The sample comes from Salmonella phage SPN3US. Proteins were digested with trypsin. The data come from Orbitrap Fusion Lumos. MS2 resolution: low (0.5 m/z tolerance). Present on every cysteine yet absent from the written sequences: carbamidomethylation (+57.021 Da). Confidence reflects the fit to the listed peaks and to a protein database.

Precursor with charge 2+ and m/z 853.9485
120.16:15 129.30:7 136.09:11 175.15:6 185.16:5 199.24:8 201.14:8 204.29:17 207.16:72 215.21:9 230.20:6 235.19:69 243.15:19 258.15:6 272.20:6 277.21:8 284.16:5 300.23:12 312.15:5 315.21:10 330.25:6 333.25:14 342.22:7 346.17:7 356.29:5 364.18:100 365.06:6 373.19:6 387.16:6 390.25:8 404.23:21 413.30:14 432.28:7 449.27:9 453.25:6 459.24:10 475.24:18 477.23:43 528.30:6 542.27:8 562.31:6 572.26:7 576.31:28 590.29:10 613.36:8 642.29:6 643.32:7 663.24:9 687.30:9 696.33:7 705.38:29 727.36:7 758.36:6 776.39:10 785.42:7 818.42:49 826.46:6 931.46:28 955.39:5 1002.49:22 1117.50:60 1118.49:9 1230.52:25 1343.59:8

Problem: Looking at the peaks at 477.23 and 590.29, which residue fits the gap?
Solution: Observed 113.06, residue mass 113.08, matched to leucine or isoleucine (L/I).

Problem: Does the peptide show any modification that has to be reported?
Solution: No, none to report.

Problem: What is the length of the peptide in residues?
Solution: Length: 16 residues.

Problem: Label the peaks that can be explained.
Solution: 204.29: y2 +GK; 333.25: y3 +E; 404.23: y4 +A; 475.24: y5 +A; 576.31: y6 +T; 818.42: y8 +LE; 931.46: y9 +I; 1117.50: y11 +DA; 1230.52: y12 +I; 235.19: b2 +SF; 364.18: b3 +E; 477.23: b4 +L; 590.29: b5 +I; 776.39: b7 +DA; 315.21: y3-H2O; 387.16: y4-NH3; 346.17: b3-H2O; 459.24: b4-H2O; 572.26: b5-H2O; 758.36: b7-H2O; 207.16: a2; 449.27: a4; 562.31: a5; 687.30: b6-H2O or y7-H2O; 705.38: y7 or b6; 1002.49: y10 or b9; 120.16: immonium F; 365.06: b3 iso1; 1118.49: y11 iso1

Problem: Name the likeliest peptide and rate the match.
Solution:
#1 SFELIDAILETAAEGK (0.99)